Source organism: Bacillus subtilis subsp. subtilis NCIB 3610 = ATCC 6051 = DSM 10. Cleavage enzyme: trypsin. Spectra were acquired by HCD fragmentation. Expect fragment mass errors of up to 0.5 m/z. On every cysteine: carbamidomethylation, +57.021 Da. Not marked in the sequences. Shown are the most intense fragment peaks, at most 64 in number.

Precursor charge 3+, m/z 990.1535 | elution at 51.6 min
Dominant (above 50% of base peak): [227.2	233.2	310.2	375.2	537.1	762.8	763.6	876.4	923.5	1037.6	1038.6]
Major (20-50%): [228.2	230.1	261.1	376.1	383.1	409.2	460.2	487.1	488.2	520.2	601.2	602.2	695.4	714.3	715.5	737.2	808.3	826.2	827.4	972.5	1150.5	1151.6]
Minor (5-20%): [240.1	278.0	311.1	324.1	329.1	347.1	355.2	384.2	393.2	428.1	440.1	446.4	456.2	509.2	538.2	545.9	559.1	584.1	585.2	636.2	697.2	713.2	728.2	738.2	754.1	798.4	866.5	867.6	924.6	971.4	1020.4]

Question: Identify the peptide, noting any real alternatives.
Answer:
1. GPIDGSWIYTQPEPYNINGETVQVYK - 99%

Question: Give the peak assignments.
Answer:
| m/z | ion |
|---|---|
| 1037.6 | y9 |
| 310.2 | y2 |
| 762.8 | y13++ |
| 923.5 | y8 |
| 537.1 | y4 |
| 1038.6 | y9 13C |
| 714.3 | y12++ or b13-H2O++ |
| 826.2 | b8 |
| 737.2 | y6 |
| 383.1 | b4 |
| 1150.5 | y10 |
| 695.4 | b7-H2O |
| 409.2 | y3 |
| 808.3 | b8-H2O |
| 520.2 | y4-NH3 |
| 636.2 | y5 |
| 924.6 | y8 13C |
| 713.2 | b7 |
| 866.5 | y7 |
| 798.4 | a8 |
| 738.2 | y6 13C |
| 538.2 | y4 13C |
| 971.4 | b9-H2O |
| 355.2 | a4 |
| 509.2 | b6-H2O |
| 240.1 | a3 |
| 1020.4 | y9-NH3 |
| 440.1 | b5 |

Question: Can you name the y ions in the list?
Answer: y2, y3, y4, y5, y6, y7, y8, y9, y10 and y13.

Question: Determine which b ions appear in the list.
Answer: b4, b5, b7 and b8.

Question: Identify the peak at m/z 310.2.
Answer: m/z 310.2 corresponds to y2, i.e. the last 2 residues (YK), charge 1+.

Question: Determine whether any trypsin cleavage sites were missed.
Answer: No.